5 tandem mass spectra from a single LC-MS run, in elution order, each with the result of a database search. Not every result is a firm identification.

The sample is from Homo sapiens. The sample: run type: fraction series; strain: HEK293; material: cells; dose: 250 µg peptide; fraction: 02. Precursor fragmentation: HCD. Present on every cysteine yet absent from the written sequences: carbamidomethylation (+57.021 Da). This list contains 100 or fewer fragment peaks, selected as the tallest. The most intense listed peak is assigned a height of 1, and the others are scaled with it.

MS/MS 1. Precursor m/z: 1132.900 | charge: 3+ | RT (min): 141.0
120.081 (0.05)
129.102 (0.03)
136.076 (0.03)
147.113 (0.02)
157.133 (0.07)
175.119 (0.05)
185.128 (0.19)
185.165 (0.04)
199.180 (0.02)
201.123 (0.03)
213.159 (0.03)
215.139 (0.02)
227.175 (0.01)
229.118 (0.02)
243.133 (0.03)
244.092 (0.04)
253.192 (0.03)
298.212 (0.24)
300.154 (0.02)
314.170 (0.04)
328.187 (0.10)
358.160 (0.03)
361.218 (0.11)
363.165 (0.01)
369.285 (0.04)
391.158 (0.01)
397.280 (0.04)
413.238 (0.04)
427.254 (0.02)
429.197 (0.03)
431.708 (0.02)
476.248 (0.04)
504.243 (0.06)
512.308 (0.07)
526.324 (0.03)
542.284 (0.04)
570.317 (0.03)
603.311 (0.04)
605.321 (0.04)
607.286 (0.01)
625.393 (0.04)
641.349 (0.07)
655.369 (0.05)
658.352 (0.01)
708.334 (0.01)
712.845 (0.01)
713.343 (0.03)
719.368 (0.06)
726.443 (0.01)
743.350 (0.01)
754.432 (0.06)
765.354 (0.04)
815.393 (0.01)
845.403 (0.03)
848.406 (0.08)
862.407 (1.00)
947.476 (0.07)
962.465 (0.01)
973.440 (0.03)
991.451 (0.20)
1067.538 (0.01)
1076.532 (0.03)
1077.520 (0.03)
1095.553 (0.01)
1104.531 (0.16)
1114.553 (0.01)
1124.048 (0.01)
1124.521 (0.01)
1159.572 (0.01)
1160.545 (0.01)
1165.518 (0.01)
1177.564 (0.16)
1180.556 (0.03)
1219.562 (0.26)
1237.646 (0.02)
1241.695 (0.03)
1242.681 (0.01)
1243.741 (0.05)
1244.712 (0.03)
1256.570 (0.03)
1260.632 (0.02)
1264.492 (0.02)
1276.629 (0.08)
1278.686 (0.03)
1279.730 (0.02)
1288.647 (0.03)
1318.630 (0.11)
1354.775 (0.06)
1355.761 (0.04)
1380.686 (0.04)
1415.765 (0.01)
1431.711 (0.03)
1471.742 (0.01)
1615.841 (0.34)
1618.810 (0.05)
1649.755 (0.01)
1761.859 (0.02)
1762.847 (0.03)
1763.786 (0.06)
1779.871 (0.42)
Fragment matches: 136.08 (imm. Y); 157.13 (int(AI-CO)); 175.12 (y1); 185.13 (int(AI)); 185.17 (int(LV-CO)); 199.18 (int(IL-CO)); 201.12 (int(DL-CO)); 213.16 (int(LV)); 215.14 (int(LE-CO)); 227.18 (int(IL)); 229.12 (int(DL)); 243.13 (int(LE)); 244.09 (int(NE)); 298.21 (int(AIL)); 328.19 (int(LVD)); 358.16 (int(DLE)); 361.22 (y3); 397.28 (int(AILV)); 431.71 (y8^2); 476.25 (y4); 607.29 (y5); 708.33 (y6); 765.35 (y7); 862.41 (y8); 973.44 (y9-H2O); 991.45 (y9); 1104.53 (y10); 1219.56 (y11); 1318.63 (y12); 1431.71 (y13); 1615.84 (y15)
Matches:
1. [Acetyl]-NVYYNEAAGNKYVPRAILVDLEPGTMDSVR [90%]
Molecular formula: C150H234N40O48S | Intensity explained: 56% | Protein match: Tubulin beta-2A chain (TUBB2A, Q13885) | Position in protein: 48-77 | Measured neutral mass: 3395.678 Da

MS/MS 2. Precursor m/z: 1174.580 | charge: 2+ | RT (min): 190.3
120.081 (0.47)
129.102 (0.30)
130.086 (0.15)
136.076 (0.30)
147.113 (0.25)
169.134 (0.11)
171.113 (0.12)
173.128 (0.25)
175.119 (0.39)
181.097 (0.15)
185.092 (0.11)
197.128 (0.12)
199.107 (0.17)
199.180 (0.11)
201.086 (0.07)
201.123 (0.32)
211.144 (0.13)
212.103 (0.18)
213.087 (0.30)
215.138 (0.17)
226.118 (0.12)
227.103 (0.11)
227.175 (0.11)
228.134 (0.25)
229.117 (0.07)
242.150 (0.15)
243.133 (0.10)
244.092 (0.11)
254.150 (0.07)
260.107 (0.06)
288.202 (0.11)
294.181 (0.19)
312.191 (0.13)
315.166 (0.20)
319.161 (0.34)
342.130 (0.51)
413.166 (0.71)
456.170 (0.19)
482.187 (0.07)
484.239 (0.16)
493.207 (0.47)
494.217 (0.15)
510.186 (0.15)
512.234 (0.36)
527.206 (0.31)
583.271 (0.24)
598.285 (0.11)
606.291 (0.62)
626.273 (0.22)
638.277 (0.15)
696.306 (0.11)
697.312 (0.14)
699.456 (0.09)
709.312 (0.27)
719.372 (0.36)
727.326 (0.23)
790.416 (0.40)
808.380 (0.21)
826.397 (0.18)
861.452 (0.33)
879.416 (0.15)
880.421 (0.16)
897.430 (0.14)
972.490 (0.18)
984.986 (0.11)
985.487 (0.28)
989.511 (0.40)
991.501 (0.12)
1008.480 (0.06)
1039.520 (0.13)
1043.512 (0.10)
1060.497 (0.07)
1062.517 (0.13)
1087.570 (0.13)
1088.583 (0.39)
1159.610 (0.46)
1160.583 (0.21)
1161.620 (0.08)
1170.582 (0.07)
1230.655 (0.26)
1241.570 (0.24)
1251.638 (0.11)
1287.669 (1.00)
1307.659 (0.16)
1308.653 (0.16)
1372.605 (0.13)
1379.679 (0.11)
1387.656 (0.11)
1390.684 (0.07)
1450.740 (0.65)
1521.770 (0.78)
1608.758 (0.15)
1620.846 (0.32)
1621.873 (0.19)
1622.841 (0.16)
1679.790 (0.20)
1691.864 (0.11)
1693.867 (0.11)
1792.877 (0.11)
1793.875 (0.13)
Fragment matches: 136.08 (imm. Y); 173.13 (a2); 201.12 (b2); 315.17 (b3); 456.17 (int(NPDE)); 606.29 (y6); 638.28 (b6-H2O); 709.31 (b7-H2O); 719.37 (y7); 727.33 (b7); 790.42 (y8); 808.38 (b8-H2O); 826.40 (b8); 861.45 (y9); 879.42 (b9-H2O); 880.42 (b9-NH3); 897.43 (b9); 972.49 (y10-NH3); 989.51 (y10); 1008.48 (y21-NH3^2); 1060.50 (b10); 1088.58 (y11); 1159.61 (y12); 1230.66 (y13); 1241.57 (b13-H2O); 1287.67 (y14); 1450.74 (y15); 1521.77 (y16); 1620.85 (y17); 1691.86 (y18)
Matches:
1. SINPDEAVAYGAAVQAAILSGDKS picked at isotope +1 [90%]
Molecular formula: C101H163N27O37 | Intensity explained: 43% | Protein match: Heat shock cognate 71 kDa protein (HSPA8, P11142) | Position in protein: 362-385 | Measured neutral mass: 2347.145 Da (M+1 peak)

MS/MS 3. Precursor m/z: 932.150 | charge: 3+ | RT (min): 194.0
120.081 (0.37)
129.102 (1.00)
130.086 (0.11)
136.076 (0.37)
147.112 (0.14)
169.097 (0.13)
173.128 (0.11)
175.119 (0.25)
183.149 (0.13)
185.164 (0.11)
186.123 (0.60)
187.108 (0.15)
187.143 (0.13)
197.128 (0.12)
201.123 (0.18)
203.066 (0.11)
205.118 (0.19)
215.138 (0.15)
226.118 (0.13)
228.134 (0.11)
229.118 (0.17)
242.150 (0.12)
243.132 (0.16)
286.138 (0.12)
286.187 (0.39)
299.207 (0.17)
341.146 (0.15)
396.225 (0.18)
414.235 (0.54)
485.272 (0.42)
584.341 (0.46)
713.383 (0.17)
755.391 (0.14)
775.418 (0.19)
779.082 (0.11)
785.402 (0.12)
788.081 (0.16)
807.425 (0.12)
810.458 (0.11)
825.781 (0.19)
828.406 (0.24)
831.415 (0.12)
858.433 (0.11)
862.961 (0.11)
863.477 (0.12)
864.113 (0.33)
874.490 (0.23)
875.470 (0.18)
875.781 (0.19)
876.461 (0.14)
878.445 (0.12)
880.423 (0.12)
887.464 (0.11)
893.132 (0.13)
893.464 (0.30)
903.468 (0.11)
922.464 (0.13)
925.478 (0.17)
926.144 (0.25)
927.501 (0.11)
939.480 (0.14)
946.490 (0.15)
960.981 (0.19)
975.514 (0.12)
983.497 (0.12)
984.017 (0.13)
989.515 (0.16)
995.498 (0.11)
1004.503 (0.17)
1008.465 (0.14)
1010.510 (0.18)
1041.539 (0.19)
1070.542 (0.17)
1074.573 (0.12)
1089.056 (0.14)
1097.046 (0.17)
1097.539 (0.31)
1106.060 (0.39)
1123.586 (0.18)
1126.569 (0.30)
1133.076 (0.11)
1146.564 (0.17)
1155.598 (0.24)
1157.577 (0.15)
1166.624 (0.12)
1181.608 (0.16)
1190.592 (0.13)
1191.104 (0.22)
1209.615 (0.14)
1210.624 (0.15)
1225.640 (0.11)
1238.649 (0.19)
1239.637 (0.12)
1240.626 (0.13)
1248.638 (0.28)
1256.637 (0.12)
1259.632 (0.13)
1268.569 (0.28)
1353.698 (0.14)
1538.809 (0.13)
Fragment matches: 186.12 (int(GK)); 187.11 (y2-H2O); 201.12 (int(VE-CO)); 203.07 (int(DS)); 205.12 (y2); 215.14 (int(LE-CO)); 228.13 (int(GAV)); 229.12 (int(VE)); 243.13 (int(LE)); 286.14 (int(DAV)); 299.21 (b3); 396.23 (b4-H2O); 414.24 (b4); 485.27 (b5); 584.34 (b6); 713.38 (b7); 775.42 (y7); 785.40 (b16^2); 828.41 (b8); 862.96 (y17^2); 874.49 (y8); 903.47 (b18^2); 926.14 (parent-H2O^3); 960.98 (b19^2); 975.51 (y19-NH3^2); 984.02 (y19^2); 989.52 (y9); 1010.51 (b20^2); 1041.54 (y20^2); 1070.54 (b10); 1074.57 (b21^2); 1097.05 (y21-H2O^2); 1097.54 (y21-NH3^2); 1106.06 (y21^2); 1123.59 (b22-NH3^2); 1126.57 (y10); 1155.60 (y22^2); 1157.58 (b11); 1181.61 (b23^2); 1191.10 (y23^2); 1225.64 (y11); 1239.64 (y24-H2O^2); 1248.64 (y24^2); 1256.64 (b12); 1353.70 (y13); 1538.81 (y15)
Matches:
1. LGKDAVEDLESVGKGAVHDVKDVLDSV [99%]
Molecular formula: C120H200N32O44 | Intensity explained: 50% | Protein match: Dermcidin (DCD, P81605) | Position in protein: 83-109 | Measured neutral mass: 2793.428 Da

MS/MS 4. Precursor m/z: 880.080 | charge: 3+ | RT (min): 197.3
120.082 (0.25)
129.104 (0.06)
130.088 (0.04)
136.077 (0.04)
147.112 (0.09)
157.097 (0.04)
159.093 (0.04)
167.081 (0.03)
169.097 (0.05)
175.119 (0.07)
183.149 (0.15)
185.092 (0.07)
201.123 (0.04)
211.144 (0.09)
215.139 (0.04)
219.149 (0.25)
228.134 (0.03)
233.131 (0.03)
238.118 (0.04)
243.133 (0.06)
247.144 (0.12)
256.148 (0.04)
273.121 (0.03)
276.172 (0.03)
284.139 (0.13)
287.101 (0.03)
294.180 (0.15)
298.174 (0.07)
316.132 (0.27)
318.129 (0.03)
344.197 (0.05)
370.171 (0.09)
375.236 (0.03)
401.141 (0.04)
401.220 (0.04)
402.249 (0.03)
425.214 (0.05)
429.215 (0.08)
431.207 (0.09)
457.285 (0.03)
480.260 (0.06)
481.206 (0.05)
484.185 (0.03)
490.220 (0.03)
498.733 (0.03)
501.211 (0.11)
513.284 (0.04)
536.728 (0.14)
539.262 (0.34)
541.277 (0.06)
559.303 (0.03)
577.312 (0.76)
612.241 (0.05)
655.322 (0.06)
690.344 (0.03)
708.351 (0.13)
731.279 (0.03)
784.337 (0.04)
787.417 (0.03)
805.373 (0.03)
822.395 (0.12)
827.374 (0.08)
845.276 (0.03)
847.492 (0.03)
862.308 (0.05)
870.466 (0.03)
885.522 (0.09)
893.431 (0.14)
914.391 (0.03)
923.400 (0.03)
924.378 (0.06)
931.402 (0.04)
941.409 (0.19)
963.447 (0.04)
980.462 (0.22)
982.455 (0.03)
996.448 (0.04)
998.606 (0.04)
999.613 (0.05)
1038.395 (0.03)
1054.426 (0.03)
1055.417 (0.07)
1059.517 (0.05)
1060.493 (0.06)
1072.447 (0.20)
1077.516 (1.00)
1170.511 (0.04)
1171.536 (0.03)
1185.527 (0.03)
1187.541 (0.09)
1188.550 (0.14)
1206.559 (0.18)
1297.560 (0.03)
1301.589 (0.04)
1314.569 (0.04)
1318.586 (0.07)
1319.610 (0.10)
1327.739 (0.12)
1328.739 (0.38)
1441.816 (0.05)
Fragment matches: 120.08 (imm. F); 130.09 (y1-NH3); 147.11 (y1); 157.10 (int(PS-CO)); 159.09 (imm. W); 167.08 (int(PS-H2O)); 183.15 (int(PI-CO)); 185.09 (int(PS)); 201.12 (int(IS)); 211.14 (int(PI)); 215.14 (int(LE-CO)); 219.15 (a2); 243.13 (int(LE)); 247.14 (b2); 273.12 (int(SAN)); 276.17 (y2-H2O); 284.14 (int(PW)); 287.10 (int(NGD)); 294.18 (y2); 298.17 (int(PIS)); 344.20 (b3); 370.17 (int(PSAN)); 401.14 (int(NGDN)); 431.21 (int(PWF)); 457.29 (b4); 480.26 (y3); 501.21 (int(PSANM)); 539.26 (y9^2); 541.28 (int(PISGW)); 559.30 (y4-H2O); 577.31 (y4); 655.32 (int(PISGWN)); 708.35 (y5); 787.42 (b7); 805.37 (y6-NH3); 822.40 (y6); 893.43 (y7); 980.46 (y8); 1060.49 (y9-NH3); 1077.52 (y9); 1170.51 (b11-NH3); 1187.54 (b11); 1188.55 (y10-H2O); 1206.56 (y10); 1318.59 (b12)
Matches:
1. FVPISGWNGDNMLEPSANMPWFK picked at isotope +1 [90%]
Molecular formula: C122H173N29O33S2 | Intensity explained: 63% | Measured neutral mass: 2637.218 Da (M+1 peak)

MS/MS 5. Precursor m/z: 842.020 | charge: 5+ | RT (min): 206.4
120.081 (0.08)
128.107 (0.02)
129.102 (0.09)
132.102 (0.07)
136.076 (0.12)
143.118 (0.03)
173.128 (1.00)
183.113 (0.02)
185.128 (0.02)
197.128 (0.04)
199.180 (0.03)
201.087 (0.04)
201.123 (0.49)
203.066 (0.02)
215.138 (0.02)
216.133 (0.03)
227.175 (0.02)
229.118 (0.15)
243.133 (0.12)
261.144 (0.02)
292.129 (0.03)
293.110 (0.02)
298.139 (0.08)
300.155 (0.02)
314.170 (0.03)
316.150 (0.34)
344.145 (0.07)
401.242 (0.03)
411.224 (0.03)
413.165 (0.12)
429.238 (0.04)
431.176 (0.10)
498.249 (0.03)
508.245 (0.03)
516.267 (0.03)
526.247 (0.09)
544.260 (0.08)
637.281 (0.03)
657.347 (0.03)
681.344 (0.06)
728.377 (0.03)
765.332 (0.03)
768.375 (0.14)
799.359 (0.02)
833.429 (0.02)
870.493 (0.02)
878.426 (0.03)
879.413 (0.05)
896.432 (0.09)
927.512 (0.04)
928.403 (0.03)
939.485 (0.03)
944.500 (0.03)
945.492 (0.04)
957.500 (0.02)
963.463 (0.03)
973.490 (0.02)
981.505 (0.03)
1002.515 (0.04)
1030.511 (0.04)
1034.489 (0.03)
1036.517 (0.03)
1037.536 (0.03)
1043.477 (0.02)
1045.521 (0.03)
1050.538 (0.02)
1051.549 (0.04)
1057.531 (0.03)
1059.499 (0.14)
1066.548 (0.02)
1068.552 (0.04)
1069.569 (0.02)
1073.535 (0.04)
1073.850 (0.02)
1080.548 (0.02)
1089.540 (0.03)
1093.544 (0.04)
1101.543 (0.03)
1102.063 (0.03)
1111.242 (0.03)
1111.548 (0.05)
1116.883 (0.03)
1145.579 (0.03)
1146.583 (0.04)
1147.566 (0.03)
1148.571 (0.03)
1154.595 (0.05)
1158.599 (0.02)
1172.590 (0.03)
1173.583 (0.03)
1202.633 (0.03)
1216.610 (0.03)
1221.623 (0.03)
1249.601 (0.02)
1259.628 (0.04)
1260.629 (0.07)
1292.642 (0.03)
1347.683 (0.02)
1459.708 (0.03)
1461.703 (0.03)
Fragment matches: 132.10 (y1); 136.08 (imm. Y); 173.13 (a2); 183.11 (b2-H2O); 185.13 (int(IA)); 199.18 (int(II-CO)); 201.09 (int(AE)); 201.12 (b2); 203.07 (int(DS)); 216.13 (int(KS)); 227.18 (int(II)); 229.12 (int(LD)); 243.13 (y2-H2O); 261.14 (y2); 292.13 (int(QY)); 298.14 (b3-H2O); 300.16 (int(AEV)); 314.17 (int(IAE)); 316.15 (b3); 344.15 (int(DLD)); 401.24 (a4); 411.22 (b4-H2O); 429.24 (b4); 431.18 (int(DLDS)); 508.25 (int(SKYE)); 516.27 (a5); 526.25 (b5-H2O); 544.26 (b5); 681.34 (y5); 768.38 (y6); 878.43 (y7-H2O); 879.41 (y7-NH3); 896.43 (y7); 1002.52 (b18^2); 1050.54 (y27^3); 1057.53 (b10); 1059.50 (y8); 1093.54 (y28^3); 1102.06 (y19^2); 1154.60 (y9-H2O); 1158.60 (y20^2); 1172.59 (y9); 1173.58 (y9 isotope); 1221.62 (y32^3); 1259.63 (y10); 1459.71 (y12); 1461.70 (y25^2)
Matches:
1. SLDLDSIIAEVKAQYEDIAQ[Deamidated]KSKAEAESLYQSKYEEL [50%]
2. SLDLDSIIAEVKAQYEDIAQKSKAEAESLYQSKYEEL picked at isotope +1 [35%]
3. SLDLDSIIAEVKAQ[Deamidated]YEDIAQKSKAEAESLYQSKYEEL [15%]
Protein match: Keratin, type II cytoskeletal 1 (KRT1, P04264) | Position in protein: 344-380 | Measured neutral mass: 4205.064 Da